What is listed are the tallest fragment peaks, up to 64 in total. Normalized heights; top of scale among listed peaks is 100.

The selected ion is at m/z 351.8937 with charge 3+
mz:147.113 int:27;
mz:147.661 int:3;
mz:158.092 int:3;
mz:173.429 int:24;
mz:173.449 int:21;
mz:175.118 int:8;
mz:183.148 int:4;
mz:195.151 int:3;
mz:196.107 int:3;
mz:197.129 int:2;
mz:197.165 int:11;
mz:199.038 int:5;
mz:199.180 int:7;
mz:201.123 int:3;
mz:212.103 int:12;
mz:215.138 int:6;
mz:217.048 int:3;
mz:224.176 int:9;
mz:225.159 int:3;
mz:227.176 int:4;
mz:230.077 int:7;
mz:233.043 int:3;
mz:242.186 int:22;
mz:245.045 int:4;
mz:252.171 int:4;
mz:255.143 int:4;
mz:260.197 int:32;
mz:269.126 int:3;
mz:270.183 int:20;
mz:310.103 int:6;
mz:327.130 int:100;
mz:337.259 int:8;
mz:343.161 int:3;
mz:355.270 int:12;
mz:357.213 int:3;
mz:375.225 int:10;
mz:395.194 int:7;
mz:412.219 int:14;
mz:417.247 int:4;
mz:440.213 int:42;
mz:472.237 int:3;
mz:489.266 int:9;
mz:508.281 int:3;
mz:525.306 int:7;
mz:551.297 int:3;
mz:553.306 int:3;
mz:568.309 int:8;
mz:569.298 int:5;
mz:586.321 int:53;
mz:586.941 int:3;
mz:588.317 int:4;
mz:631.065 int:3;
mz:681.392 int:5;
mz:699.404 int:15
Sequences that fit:
* ILKLPNDIK | very high
Mods: none
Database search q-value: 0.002
Precursor neutral mass: 1052.659 Da
Residues whose order the peaks leave open: none
Annotated peaks:
147.113 → y1
199.180 → a2
227.176 → b2
242.186 → y2-H2O
260.197 → y2
327.130 → internal-PND
337.259 → b3-H2O
343.161 → internal-NDI
355.270 → b3
357.213 → y3-H2O
375.225 → y3
440.213 → internal-LPND
472.237 → y4-NH3
489.266 → y4
568.309 → y5-H2O
569.298 → y5-NH3
586.321 → y5
681.392 → y6-H2O
699.404 → y6

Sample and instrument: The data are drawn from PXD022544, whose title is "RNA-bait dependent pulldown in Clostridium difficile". Source species: Clostridioides difficile 630. Conditions of this sample: strain: 630; material: cell lysate; extract: RNA-bait pull-down eluate (streptavidin beads). Proteolysis: trypsin. Spectra were acquired by HCD fragmentation; the instrument was Orbitrap Fusion.